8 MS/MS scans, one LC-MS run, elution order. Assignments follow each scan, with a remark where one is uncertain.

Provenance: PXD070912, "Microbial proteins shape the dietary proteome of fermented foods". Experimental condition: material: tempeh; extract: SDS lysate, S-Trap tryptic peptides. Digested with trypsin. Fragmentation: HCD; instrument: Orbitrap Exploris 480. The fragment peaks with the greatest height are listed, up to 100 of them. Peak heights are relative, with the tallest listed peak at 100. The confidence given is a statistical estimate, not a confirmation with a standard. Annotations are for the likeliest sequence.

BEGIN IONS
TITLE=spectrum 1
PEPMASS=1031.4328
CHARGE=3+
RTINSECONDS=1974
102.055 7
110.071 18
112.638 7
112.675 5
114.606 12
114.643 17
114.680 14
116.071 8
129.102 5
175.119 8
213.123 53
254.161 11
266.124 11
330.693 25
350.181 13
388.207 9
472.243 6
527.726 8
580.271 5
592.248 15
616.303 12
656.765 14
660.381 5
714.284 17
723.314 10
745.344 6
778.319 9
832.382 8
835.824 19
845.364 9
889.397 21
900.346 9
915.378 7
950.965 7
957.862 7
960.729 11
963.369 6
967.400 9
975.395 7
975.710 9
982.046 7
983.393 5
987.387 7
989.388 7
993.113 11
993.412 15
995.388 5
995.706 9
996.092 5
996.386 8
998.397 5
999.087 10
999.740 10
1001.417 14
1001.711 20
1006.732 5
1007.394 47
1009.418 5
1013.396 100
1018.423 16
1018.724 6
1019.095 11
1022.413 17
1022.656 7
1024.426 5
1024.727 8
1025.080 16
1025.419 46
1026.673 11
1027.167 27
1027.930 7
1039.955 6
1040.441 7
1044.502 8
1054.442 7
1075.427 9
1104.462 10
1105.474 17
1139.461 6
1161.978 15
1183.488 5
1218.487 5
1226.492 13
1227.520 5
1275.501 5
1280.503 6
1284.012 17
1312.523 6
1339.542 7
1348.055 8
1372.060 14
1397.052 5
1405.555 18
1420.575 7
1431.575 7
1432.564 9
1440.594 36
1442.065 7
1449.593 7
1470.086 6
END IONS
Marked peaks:
| m/z | ion |
|---|---|
| 102.06 | E immonium |
| 110.07 | H immonium |
| 116.07 | y1 |
| 213.12 | y2 |
| 254.16 | b2 |
| 350.18 | y3 |
| 472.24 | y8(2+) |
| 580.27 | b10(2+) |
| 723.31 | y12(2+) |
| 845.36 | y14(2+) |
| 967.40 | y16(2+) |
| 1025.42 | precursor-H2O(3+) |
| 1044.50 | b9 |
| 1075.43 | b18(2+) |
| 1139.46 | b19(2+) |
| 1372.06 | b23(2+) |
| 1431.58 | b24-H2O(2+) |
| 1440.59 | b24(2+) |
Candidate: RPSHGKHEDDEDEDEEEDQPRPDHPP, probability 85%
Modifications: none; Matched intensity: 23%

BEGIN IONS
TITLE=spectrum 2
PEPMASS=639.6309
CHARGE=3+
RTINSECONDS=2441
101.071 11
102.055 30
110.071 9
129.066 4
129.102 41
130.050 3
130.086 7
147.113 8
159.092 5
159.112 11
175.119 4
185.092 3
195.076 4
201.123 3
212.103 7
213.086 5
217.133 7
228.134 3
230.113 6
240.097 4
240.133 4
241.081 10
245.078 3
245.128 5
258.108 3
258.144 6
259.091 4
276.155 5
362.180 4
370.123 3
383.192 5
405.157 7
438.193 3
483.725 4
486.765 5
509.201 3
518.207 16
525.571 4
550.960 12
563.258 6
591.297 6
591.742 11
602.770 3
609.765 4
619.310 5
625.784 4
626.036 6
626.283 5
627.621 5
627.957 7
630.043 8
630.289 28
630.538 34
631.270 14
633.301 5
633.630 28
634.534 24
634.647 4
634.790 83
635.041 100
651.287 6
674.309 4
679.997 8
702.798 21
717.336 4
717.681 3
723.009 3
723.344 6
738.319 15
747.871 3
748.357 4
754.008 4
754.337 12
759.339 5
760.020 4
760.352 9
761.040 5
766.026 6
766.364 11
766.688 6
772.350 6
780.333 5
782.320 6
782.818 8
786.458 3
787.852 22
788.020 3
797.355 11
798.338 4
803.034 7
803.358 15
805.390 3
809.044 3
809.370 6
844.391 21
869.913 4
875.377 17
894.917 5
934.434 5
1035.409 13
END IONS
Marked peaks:
| m/z | ion |
|---|---|
| 101.07 | a1 |
| 102.06 | E immonium |
| 110.07 | H immonium |
| 212.10 | b2-H2O |
| 213.09 | b2-NH3 |
| 230.11 | b2 |
| 362.18 | y5(2+) |
| 383.19 | b4-NH3 |
| 483.73 | y7(2+) |
| 525.57 | y13(3+) |
| 591.30 | y4-H2O |
| 609.77 | y9(2+) |
| 633.63 | precursor-H2O(3+) |
| 702.80 | y11(2+) |
| 759.34 | y12(2+) |
| 787.85 | y13(2+) |
| 844.39 | y14(2+) |
| 894.92 | y15(2+) |
| 934.43 | b9-NH3 |
Candidate: QTLGLGEHDQDNRRN(+0.98)Y, probability 50%; or QTLGLGEHDQDN(+0.98)RRNY, probability 45%

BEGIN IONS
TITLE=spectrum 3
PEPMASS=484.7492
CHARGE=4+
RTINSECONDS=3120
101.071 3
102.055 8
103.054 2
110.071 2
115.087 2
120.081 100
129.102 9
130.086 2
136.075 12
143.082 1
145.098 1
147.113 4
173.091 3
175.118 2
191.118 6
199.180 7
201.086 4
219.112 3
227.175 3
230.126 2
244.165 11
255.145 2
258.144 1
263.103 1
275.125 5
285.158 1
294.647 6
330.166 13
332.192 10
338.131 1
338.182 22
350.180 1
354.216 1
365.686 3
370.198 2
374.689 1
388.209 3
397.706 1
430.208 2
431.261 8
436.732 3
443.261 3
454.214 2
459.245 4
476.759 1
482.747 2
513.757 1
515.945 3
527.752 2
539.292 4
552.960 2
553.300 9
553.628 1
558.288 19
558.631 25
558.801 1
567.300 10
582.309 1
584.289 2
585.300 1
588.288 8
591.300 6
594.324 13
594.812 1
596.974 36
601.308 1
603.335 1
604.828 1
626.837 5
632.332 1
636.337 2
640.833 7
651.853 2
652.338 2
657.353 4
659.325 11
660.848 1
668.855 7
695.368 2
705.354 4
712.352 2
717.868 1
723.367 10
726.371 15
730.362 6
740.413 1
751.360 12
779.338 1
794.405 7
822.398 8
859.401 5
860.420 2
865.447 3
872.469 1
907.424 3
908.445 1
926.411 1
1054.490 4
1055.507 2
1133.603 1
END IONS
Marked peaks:
| m/z | ion |
|---|---|
| 101.07 | Q immonium |
| 120.08 | F immonium |
| 136.08 | Y immonium |
| 175.12 | y1 |
| 263.10 | b2 |
| 338.18 | y2 |
| 430.21 | b7(2+) |
| 482.75 | y7(2+) |
| 515.95 | y12(3+) |
| 539.29 | y8(2+) |
| 558.63 | y13(3+) |
| 591.30 | y4-H2O |
| 594.32 | y9-H2O(2+) |
| 594.81 | y9-NH3(2+) |
| 596.97 | y14(3+) |
| 651.85 | y10(2+) |
| 695.37 | y11(2+) |
| 705.35 | y5-NH3 |
| 859.40 | b7 |
Candidate: FN(+0.98)QRSPQLQNLRDYR, probability 65%; or FNQRSPQ(+0.98)LQNLRDYR, probability 30%

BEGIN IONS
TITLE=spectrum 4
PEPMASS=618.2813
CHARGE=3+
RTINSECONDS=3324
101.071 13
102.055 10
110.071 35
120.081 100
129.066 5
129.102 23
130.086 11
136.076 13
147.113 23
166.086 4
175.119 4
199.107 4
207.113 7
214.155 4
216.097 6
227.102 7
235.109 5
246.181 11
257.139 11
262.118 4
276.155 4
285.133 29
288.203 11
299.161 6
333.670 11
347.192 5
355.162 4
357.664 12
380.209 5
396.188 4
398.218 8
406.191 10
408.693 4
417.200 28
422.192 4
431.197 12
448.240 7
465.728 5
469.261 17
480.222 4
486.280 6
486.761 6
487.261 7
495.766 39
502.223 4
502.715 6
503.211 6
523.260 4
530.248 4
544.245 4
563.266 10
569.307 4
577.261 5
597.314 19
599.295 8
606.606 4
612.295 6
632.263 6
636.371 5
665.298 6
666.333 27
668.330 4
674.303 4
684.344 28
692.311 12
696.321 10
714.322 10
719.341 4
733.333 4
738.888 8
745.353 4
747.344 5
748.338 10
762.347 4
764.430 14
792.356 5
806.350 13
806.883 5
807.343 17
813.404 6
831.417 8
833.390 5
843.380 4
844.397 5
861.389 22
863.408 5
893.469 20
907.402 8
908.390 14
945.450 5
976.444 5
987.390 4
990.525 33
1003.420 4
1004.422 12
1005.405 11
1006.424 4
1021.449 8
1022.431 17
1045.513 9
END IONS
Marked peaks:
| m/z | ion |
|---|---|
| 101.07 | Q immonium |
| 102.06 | E immonium |
| 110.07 | H immonium |
| 120.08 | F immonium |
| 129.10 | y1-H2O |
| 130.09 | y1-NH3 |
| 147.11 | y1 |
| 207.11 | int(SF-CO) |
| 216.10 | int(QS) |
| 235.11 | int(SF) |
| 257.14 | a2 |
| 262.12 | int(FN) |
| 276.16 | y2 |
| 285.13 | b2 |
| 299.16 | b5(2+) |
| 333.67 | b6-H2O(2+) |
| 347.19 | y3 |
| 380.21 | b3-H2O |
| 398.22 | b3 |
| 448.24 | y4 |
| 469.26 | b4 |
| 502.72 | y9-H2O(2+) |
| 503.21 | y9-NH3(2+) |
| 563.27 | y5 |
| 597.31 | b5 |
| 666.33 | b6-H2O |
| 674.30 | y6-H2O |
| 684.34 | b6 |
| 692.31 | y6 |
| 807.34 | y7 |
| 813.40 | b7-H2O |
| 831.42 | b7 |
| 908.39 | y8 |
| 945.45 | b8 |
| 1004.42 | y9-H2O |
| 1005.41 | y9-NH3 |
| 1022.43 | y9 |
Candidate: HFLAQSFNTN(+0.98)EDTAEK, probability 90%; or HFLAQSFN(+0.98)TNEDTAEK, probability 5%
Modifications: deamidation on N10; Matched intensity: 52%

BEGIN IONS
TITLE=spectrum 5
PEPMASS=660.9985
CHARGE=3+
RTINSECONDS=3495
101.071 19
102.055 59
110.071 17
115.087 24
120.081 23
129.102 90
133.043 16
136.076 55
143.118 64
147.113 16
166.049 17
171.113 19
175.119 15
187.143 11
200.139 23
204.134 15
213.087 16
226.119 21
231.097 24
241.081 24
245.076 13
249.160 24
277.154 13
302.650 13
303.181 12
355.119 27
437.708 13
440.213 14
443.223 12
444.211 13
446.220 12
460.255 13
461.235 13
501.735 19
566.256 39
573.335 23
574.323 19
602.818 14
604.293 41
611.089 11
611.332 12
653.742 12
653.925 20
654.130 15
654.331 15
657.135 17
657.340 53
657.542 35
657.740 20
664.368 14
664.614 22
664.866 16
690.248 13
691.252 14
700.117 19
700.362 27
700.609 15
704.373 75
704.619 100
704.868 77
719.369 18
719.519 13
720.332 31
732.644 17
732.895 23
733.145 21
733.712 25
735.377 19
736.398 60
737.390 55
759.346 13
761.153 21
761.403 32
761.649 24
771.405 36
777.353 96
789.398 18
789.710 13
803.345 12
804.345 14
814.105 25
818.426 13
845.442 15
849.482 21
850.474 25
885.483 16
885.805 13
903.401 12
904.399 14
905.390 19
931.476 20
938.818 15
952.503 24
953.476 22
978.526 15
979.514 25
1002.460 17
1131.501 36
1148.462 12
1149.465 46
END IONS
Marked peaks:
| m/z | ion |
|---|---|
| 101.07 | Q immonium |
| 102.06 | E immonium |
| 129.10 | y1-H2O |
| 136.08 | Y immonium |
| 147.11 | y1 |
| 204.13 | y2 |
| 437.71 | b8(2+) |
| 443.22 | y4-NH3 |
| 460.26 | y4 |
| 501.74 | b9(2+) |
| 566.26 | b10(2+) |
| 573.34 | y5 |
| 719.37 | y6-NH3 |
| 720.33 | b6 |
| 736.40 | y6 |
| 759.35 | b7-H2O |
| 777.35 | b7 |
| 849.48 | y7 |
| 978.53 | y8 |
| 1002.46 | b9 |
| 1131.50 | b10 |
Candidate: RPSYTN(+0.98)GPQEIYIQQGK picked at isotope +1, probability 85%
Modifications: deamidation on N6; Matched intensity: 27%

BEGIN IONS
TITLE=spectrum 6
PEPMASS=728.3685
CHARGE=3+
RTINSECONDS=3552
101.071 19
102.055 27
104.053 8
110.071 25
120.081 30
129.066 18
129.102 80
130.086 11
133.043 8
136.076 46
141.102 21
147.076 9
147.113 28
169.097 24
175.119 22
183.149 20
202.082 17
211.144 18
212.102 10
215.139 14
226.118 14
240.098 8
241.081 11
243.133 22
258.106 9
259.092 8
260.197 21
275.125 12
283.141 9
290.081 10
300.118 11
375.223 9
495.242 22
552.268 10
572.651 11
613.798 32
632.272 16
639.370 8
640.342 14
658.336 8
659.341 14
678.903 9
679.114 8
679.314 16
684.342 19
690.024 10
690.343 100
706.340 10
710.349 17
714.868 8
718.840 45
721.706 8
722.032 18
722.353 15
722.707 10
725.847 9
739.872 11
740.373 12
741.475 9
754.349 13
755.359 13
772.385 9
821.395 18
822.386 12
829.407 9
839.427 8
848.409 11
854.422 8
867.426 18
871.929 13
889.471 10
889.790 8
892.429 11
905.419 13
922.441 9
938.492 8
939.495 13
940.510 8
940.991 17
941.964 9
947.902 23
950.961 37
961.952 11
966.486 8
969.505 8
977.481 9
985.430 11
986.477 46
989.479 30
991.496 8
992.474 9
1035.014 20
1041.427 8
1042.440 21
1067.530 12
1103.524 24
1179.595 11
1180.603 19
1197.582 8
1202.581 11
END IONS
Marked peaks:
| m/z | ion |
|---|---|
| 101.07 | Q immonium |
| 110.07 | H immonium |
| 129.10 | y1-H2O |
| 130.09 | y1-NH3 |
| 136.08 | Y immonium |
| 147.11 | y1 |
| 183.15 | a2 |
| 211.14 | b2 |
| 226.12 | int(PAG) |
| 260.20 | y2 |
| 375.22 | y3 |
| 495.24 | y8(2+) |
| 552.27 | y9(2+) |
| 640.34 | y5 |
| 658.34 | y11(2+) |
| 690.34 | y18(3+) |
| 722.03 | precursor-H2O(3+) |
| 722.35 | precursor-NH3(3+) |
| 739.87 | y12(2+) |
| 740.37 | y12(2+) M+1 |
| 755.36 | y6 |
| 821.40 | y13(2+) |
| 839.43 | a8 |
| 867.43 | b8 |
| 871.93 | y14(2+) |
| 892.43 | y7 |
| 922.44 | y15(2+) |
| 941.96 | y16-H2O(2+) |
| 950.96 | y16(2+) |
| 961.95 | b17(2+) |
| 977.48 | y17-H2O(2+) |
| 986.48 | y17(2+) |
| 989.48 | y8 |
| 1035.01 | y18(2+) |
| 1103.52 | y9 |
| 1202.58 | y10 |
Candidate: IPAGTTYYLVNPHDHQN(+0.98)LK picked at isotope +1, probability 90%
Modifications: deamidation on N17; Matched intensity: 48%

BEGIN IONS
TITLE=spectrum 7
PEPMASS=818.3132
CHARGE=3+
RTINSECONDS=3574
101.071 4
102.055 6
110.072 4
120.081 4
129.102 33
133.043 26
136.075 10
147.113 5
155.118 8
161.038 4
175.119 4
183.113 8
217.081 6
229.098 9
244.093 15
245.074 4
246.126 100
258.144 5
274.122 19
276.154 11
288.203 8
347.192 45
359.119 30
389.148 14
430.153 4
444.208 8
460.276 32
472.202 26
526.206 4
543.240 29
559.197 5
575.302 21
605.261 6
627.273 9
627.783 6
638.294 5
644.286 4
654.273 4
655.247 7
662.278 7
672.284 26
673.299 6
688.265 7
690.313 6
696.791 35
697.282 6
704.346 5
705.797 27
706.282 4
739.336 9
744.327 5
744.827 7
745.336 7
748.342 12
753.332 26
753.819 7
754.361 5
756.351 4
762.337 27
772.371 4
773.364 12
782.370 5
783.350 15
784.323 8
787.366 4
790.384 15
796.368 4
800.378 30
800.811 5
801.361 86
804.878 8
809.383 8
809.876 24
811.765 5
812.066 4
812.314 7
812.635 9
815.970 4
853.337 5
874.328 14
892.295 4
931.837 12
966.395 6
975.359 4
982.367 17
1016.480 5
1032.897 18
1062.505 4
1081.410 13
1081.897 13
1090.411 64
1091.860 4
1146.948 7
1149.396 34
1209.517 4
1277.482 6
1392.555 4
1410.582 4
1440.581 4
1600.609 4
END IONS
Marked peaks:
| m/z | ion |
|---|---|
| 102.06 | E immonium |
| 120.08 | F immonium |
| 133.04 | a1 |
| 136.08 | Y immonium |
| 246.13 | a2 |
| 274.12 | b2 |
| 389.15 | b3 |
| 688.27 | b6-H2O |
| 706.28 | b6 |
| 800.81 | y13(2+) |
| 812.31 | precursor-H2O(3+) |
| 812.64 | precursor-NH3(3+) |
| 853.34 | b7 |
| 874.33 | y14(2+) |
| 931.84 | y15(2+) |
| 982.37 | y16(2+) |
| 1032.90 | y17(2+) |
| 1081.41 | y18-H2O(2+) |
| 1081.90 | y18-NH3(2+) |
| 1090.41 | y18(2+) |
| 1146.95 | y19(2+) |
| 1149.40 | y10 |
| 1277.48 | y11 |
| 1440.58 | y12 |
| 1600.61 | y13 |
Candidate: C(+57.02)LDTTDFC(+57.02)YKPC(+57.02)KS(-18.01)SDEDDD, probability 20%; or C(+57.02)LDTTDFC(+57.02)YKPC(+57.02)KSS(-18.01)DEDDD, probability 20%; or C(+57.02)LDTTDFC(+57.02)YKPC(+57.02)KSSDE(-18.01)DDD, probability 10%; or C(+57.02)LDTTDFC(+57.02)YKPC(+57.02)KSSD(-18.01)EDDD, probability 10%

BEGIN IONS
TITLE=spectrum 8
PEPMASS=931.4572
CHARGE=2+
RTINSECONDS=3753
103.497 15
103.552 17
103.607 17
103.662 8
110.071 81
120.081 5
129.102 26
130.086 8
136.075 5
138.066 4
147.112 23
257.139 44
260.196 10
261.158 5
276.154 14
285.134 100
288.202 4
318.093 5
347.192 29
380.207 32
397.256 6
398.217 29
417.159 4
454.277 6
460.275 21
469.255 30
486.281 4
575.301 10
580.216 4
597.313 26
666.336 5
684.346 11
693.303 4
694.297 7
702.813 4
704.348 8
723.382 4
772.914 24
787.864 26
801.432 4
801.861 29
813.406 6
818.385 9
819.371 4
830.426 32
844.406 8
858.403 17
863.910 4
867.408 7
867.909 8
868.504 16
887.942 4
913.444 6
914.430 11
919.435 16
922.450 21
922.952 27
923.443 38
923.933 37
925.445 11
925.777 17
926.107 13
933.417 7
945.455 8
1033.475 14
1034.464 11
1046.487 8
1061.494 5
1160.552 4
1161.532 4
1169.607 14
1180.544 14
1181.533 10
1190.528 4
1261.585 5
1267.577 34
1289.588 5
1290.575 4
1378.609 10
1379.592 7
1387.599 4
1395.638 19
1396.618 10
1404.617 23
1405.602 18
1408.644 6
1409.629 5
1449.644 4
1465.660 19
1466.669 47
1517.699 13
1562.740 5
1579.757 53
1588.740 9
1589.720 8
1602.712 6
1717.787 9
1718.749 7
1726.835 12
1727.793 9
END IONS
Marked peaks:
| m/z | ion |
|---|---|
| 110.07 | H immonium |
| 120.08 | F immonium |
| 129.10 | y1-H2O |
| 130.09 | y1-NH3 |
| 136.08 | Y immonium |
| 147.11 | y1 |
| 260.20 | y2 |
| 318.09 | b3 |
| 397.26 | y3 |
| 417.16 | b4 |
| 454.28 | y4 |
| 580.22 | b5 |
| 693.30 | b6 |
| 723.38 | y12(2+) |
| 772.91 | y13(2+) |
| 801.43 | y7 |
| 801.86 | b14(2+) |
| 830.43 | y14(2+) |
| 858.40 | b15(2+) |
| 887.94 | y15(2+) |
| 922.45 | precursor-H2O(2+) |
| 922.95 | precursor-NH3(2+) |
| 1061.49 | b9 |
| 1169.61 | y10 |
| 1190.53 | b10 |
| 1261.59 | b11 |
| 1408.64 | b12 |
| 1465.66 | b13 |
| 1602.71 | b14 |
Candidate: SN(+0.98)DVYLPRDEAFGHLK, probability 99%
Modifications: deamidation on N2; Matched intensity: 27%